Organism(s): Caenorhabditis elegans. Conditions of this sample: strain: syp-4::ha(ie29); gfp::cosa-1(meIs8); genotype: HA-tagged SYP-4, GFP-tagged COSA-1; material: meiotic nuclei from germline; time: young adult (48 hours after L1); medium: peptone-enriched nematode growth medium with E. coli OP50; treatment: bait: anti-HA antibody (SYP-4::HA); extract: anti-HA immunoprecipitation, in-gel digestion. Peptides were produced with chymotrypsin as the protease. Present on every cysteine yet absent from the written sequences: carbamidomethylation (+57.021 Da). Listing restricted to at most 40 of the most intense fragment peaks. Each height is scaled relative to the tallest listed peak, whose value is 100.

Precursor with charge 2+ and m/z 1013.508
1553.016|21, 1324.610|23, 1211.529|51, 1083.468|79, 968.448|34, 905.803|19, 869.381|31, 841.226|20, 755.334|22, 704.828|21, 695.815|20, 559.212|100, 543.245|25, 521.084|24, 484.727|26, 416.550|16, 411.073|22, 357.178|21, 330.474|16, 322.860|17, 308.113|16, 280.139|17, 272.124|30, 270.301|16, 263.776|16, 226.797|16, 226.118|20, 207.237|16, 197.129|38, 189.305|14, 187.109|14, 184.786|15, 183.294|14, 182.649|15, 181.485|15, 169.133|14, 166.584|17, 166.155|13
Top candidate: RDGDDPVNVDQITVVGDVL (prob. 90%)
Modifications: none
Explained intensity: 53%
Bonds covered: 7 of 18
Organism: Caenorhabditis elegans
Observed mass: 2025.001 Da
Residues the ladder does not order: R1-D5, P6-V7, T13-L19
Assignments: 559.21 -> b5, 755.33 -> b7, 869.38 -> b8, 968.45 -> b9, 484.73 -> b9++, 1083.47 -> b10, 1211.53 -> b11, 1324.61 -> b12, 704.83 -> b13-NH3++, 169.13 -> internal PV-CO, 197.13 -> internal PV, 272.12 -> internal VGD, 357.18 -> internal DQI